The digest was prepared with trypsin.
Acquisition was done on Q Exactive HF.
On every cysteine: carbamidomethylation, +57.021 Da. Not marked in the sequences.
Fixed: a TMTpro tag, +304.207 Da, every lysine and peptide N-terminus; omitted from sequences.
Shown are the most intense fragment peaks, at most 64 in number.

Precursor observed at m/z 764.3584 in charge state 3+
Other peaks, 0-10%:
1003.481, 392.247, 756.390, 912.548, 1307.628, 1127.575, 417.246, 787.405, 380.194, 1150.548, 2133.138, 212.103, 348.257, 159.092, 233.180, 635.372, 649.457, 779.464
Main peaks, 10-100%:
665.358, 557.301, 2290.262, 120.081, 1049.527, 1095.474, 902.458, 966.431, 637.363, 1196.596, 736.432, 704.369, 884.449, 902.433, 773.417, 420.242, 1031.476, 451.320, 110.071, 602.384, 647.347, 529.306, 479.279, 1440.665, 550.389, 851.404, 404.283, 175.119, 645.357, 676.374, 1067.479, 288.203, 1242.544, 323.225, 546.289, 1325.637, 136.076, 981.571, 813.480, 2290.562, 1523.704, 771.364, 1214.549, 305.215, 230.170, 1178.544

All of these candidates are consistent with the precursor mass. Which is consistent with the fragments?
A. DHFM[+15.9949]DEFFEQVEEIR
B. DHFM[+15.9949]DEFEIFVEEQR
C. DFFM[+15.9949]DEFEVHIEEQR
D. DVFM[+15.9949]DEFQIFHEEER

A: DHFM[+15.9949]DEFFEQVEEIR.

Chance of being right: 99%
Fragment annotation: 557.30 is b2, 120.08 is immonium F, 1049.53 is y8, 1095.47 is b6, 902.46 is y7, 966.43 is b5, 1196.60 is y9, 704.37 is b3, 884.45 is y7-H2O, 902.43 is b5-CH4SO, 773.42 is y6, 420.24 is b1, 1031.48 is b6-CH4SO, 110.07 is immonium H, 529.31 is a2, 1440.67 is y11, 851.40 is b4, 175.12 is y1, 645.36 is y5, 676.37 is a3, 1067.48 is a6, 288.20 is y2, 1242.54 is b7, 546.29 is y4, 1325.64 is y10, 1523.70 is y12-CH4SO, 1214.55 is a7, 305.22 is whole tag, 1178.54 is b7-CH4SO, 392.25 is a1, 756.39 is y6-NH3, 1307.63 is y10-H2O, 417.25 is y3, 787.41 is b4-CH4SO